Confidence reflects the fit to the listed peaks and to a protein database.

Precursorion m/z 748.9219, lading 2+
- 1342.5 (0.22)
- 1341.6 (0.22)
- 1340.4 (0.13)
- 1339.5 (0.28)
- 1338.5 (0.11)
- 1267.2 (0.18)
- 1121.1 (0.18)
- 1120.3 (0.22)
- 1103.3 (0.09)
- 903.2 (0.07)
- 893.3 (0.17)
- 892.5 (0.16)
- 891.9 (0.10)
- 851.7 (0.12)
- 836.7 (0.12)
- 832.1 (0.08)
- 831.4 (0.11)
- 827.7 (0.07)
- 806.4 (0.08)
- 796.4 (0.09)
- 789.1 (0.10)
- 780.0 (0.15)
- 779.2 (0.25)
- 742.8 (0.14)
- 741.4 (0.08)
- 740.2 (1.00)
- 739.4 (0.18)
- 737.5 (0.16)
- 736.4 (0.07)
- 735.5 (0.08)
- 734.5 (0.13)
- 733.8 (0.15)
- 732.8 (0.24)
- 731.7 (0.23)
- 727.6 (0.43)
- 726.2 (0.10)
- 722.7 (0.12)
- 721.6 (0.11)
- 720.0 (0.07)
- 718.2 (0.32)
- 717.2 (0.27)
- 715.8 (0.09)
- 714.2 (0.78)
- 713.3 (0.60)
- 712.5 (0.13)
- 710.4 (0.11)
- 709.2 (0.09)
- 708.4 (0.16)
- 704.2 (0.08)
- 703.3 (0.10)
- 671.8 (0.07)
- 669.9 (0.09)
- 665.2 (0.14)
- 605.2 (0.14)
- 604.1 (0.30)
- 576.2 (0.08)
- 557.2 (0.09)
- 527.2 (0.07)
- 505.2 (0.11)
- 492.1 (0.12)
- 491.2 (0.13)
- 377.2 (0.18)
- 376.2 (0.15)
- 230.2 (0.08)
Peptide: [TMT6plex]-FNIINC[Carbamidomethyl]EK[TMT6plex] at M+1 - fairly high; else [TMT6plex]-FNDSSIIDK[TMT6plex] - very low
The fragments do not clearly separate these candidates.
Molecular formula: C61[13C]8H112N14[15N]2O18S | Residues whose order the peaks leave open: none
Annotated peaks, taking the likeliest candidate: 376.2 y1+ | 505.2 y2+ | 665.2 y3+ | 779.2 y4+ | 377.2 b1+ | 491.2 b2+ | 604.1 b3+ | 717.2 b4+ | 831.4 b5+ | 1120.3 b7+ | 1103.3 b7-NH3+ | 576.2 a3+ | 739.4 p-H2O++ | 740.2 p-NH3++ | 605.2 b3+ 13C | 780.0 y4+ 13C

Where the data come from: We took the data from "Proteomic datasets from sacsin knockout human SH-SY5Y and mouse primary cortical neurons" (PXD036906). The sample was prepared from Mus musculus. Digestion protease: trypsin. Spectra were acquired by CID fragmentation. The fragment scans are low resolution (about ±0.5 m/z).